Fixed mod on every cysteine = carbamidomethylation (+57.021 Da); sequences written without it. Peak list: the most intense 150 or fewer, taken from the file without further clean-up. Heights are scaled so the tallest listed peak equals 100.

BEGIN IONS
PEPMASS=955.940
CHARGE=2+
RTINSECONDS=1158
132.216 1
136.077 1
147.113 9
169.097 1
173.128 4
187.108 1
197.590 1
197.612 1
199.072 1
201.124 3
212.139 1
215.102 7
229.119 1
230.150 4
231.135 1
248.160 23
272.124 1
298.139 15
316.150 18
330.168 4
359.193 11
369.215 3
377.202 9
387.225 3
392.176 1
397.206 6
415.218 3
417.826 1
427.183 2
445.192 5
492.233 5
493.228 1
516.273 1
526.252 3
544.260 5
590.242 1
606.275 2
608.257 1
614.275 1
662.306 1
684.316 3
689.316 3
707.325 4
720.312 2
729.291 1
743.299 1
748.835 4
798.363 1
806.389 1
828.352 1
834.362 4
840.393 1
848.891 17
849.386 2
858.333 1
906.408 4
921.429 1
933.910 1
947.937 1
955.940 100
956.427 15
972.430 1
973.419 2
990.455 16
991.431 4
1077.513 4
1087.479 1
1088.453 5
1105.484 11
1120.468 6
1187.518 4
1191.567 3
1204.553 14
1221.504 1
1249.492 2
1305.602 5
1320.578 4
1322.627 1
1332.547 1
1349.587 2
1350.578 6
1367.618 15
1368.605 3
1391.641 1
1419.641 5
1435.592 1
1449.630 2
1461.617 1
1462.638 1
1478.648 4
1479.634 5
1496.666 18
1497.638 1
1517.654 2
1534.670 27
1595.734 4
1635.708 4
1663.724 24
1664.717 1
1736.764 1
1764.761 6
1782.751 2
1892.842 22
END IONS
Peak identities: 136.077 is imm Y, 147.113 is y1+, 173.128 is int TV-CO, 187.108 is a2+, 201.124 is int TV, 215.102 is b2+, 229.119 is int VE, 230.150 is y2-H2O+, 231.135 is y2-NH3+, 248.160 is y2+, 298.139 is b3-H2O+, 316.150 is b3+, 330.168 is int TVE, 359.193 is y3-H2O+, 377.202 is y3+, 387.225 is a4+, 397.206 is b4-H2O+, 415.218 is b4+, 445.192 is int DTVE, 492.233 is y4+, 493.228 is int TVEY, 526.252 is b5-H2O+, 544.260 is b5+, 606.275 is y5+, 684.316 is y11++, 689.316 is b6-H2O+, 707.325 is b6+, 720.312 is y6+, 748.835 is y12++, 798.363 is y13++, 806.389 is b7+, 834.362 is y7+, 840.393 is y14-NH3++, 848.891 is y14++, 849.386 is y14++ M+1, 906.408 is y15++, 921.429 is b8+, 955.940 is precursor++, 972.430 is y8-H2O+, 973.419 is y8-NH3+, 990.455 is y8+, 1077.513 is b9+, 1087.479 is y9-H2O+, 1088.453 is y9-NH3+, 1105.484 is y9+, 1187.518 is y10-NH3+, 1191.567 is b10+, 1204.553 is y10+, 1305.602 is b11+, 1349.587 is y11-H2O+, 1350.578 is y11-NH3+, 1367.618 is y11+, 1419.641 is b12+, 1478.648 is y12-H2O+, 1479.634 is y12-NH3+, 1496.666 is y12+, 1517.654 is b13-NH3+, 1534.670 is b13+, 1595.734 is y13+, 1663.724 is b14+, 1664.717 is b14+ M+1, 1736.764 is a15+, 1764.761 is b15+
Possible peptides: {"VDTVEYVDRNNNDETK": 0.99}
PTMs: none
Molecular formula: C78H123N23O33
Calculated mass: 1909.8654 Da
Protein: FAD dependent oxidoreductase domain-containing protein (SMACR_06593, A0A8S8ZTL9)
Position in protein: 256-271
Taxon: Sordaria macrospora
Stretches of unproven order: none

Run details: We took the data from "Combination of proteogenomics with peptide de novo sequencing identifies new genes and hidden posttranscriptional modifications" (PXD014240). The material is from Sordaria macrospora. Sample details: strain: R19027 (wild type); genotype: wild type; genome: PRJNA391581; material: mycelium; time: 7 days; medium: BMM liquid medium; method: trypsin digestion, pH 8. The protease used was trypsin.